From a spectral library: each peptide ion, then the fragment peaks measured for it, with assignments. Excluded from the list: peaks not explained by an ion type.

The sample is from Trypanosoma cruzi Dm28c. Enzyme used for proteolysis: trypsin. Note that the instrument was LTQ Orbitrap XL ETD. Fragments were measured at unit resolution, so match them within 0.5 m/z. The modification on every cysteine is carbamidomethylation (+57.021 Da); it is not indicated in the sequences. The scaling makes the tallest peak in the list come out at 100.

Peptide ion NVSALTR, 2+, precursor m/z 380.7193
186.06=31 = a2
214.03=23 = b2
276.12=3 = y2
301.12=3 = b3
344.17=2 = a4
389.26=5 = y3
460.25=10 = y4
547.29=100 = y5
548.36=10 = y5 isotope
Confidence in the match: 0.99

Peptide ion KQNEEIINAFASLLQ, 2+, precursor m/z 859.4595
531.38=26 = y5
629.44=49 = b5
678.48=48 = y6
742.39=78 = b6
749.47=30 = y7
969.58=42 = b8
976.46=56 = y9
1040.41=100 = b9
1041.50=45 = b9 isotope
1187.65=53 = b10
1188.63=25 = b10 isotope
1258.54=54 = b11
1458.67=72 = b13
1459.74=53 = b13 isotope
1571.90=53 = b14
1572.73=30 = b14 isotope
Confidence in the match: 0.99

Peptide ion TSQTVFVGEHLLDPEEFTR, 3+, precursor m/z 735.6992
406.18=14 = y3-17
499.20=14 = b5-18
600.30=6 = b11^2
673.01=10 = y17^3
693.48=8 = y11^2
705.47=14 = b13-18^2
771.47=18 = y13^2
778.32=40 = y6
779.31=18 = y6 isotope
845.10=100 = y14^2
893.26=23 = y7
894.54=47 = y15^2
945.17=65 = y16^2
1006.43=11 = y8
1007.39=8 = y8 isotope
1008.82=14 = y17^2
Confidence in the match: 0.99